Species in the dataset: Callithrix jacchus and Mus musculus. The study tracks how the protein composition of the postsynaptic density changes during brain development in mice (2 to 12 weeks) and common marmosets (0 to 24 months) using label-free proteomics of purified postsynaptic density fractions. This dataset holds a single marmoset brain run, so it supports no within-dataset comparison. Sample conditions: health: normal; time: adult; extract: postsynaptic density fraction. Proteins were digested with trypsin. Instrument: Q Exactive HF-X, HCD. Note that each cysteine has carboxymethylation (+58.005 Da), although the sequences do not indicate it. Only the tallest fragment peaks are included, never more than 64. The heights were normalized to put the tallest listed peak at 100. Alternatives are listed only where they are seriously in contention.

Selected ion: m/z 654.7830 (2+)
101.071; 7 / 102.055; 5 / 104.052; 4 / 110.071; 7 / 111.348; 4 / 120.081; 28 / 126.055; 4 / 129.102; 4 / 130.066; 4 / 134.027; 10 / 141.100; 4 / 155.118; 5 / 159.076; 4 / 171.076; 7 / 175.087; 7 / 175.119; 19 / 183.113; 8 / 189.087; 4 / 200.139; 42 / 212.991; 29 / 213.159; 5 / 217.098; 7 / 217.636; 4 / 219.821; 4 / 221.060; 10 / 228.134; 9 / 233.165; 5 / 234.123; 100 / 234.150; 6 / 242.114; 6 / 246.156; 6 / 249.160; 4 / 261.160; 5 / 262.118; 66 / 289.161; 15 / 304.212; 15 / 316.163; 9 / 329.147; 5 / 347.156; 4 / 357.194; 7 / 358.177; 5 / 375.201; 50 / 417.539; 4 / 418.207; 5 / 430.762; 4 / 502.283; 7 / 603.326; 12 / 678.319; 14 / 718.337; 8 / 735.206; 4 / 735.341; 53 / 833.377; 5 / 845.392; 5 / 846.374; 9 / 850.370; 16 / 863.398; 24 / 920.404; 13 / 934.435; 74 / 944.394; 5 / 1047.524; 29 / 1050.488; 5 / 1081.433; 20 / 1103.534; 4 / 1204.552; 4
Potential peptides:
1) NLCSDDTPMVR	0.90
PTMs: only the fixed ones
Precursor error: +2.2 ppm
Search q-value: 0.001
Precursor neutral mass: 1307.551 Da
Stretches of unproven order: N1-L2, P8-V10
Assigned peaks: imm M at 104.052 | y1 at 175.119 | a2 at 200.139 | b2 at 228.134 | y4 at 502.283 | y5 at 603.326 | y7 at 833.377 | y8 at 920.404 | y9 at 1081.433